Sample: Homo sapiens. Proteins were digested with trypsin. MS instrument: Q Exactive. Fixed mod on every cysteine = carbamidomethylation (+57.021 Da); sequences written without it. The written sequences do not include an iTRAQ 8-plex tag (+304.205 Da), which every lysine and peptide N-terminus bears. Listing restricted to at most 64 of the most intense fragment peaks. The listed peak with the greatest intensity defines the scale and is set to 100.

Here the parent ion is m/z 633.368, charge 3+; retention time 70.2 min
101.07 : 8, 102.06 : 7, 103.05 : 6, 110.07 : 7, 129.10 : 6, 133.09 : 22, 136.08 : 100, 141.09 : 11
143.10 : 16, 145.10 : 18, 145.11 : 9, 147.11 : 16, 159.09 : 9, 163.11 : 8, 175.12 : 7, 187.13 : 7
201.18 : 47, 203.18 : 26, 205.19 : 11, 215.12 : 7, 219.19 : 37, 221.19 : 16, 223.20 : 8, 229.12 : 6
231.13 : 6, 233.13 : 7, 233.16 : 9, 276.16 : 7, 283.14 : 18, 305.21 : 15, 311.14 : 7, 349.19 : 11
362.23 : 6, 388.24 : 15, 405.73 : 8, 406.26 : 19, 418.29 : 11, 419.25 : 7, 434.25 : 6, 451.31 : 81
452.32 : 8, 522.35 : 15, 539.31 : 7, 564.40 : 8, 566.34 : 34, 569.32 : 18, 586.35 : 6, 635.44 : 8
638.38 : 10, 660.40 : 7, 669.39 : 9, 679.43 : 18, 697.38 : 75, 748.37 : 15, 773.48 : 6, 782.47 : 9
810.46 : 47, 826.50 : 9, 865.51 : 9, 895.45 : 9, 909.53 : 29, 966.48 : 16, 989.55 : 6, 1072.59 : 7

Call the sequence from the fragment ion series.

A neutral mass of 1897.082 Da follows from the precursor at m/z 633.368 with charge 3+.

Beginning at water plus a proton (19.018), read the y ions from the C-terminus:
y1 451.31: +432.29 = K(+304.21)
y2 566.34: +115.03 = D
y3 679.43: +113.09 = L/I
y4 826.50: +147.07 = F
y5 989.55: +163.05 = Y
What is left from the last y ion to MH+: 908.54 = residues left unassigned

The b-ion series, read from the N-terminus, with a start of 1.007 (one proton):
b1 406.26: +405.25 = T with the terminal +304.21
b2 569.32: +163.06 = Y
b3 697.38: +128.06 = Q
b4 810.46: +113.08 = L/I
b5 909.53: +99.07 = V
b6 1072.59: +163.06 = Y

The matched sequence, TYQLVYFLDK, has a theoretical mass of 1897.081 Da. Note that the steps do not separate L from I.

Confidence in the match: 0.99
Interpreted peaks: imm Q (101.07), imm Y (136.08), LD internal (229.12), YF-28 internal (283.14), cleaved tag (305.21), YF internal (311.14), b1 (406.26), y1 (451.31), y2 (566.34), b2 (569.32), a3 (669.39), y3 (679.43), b3 (697.38), a4 (782.47), b4 (810.46), y4 (826.50), b5 (909.53), y5 (989.55), b6 (1072.59)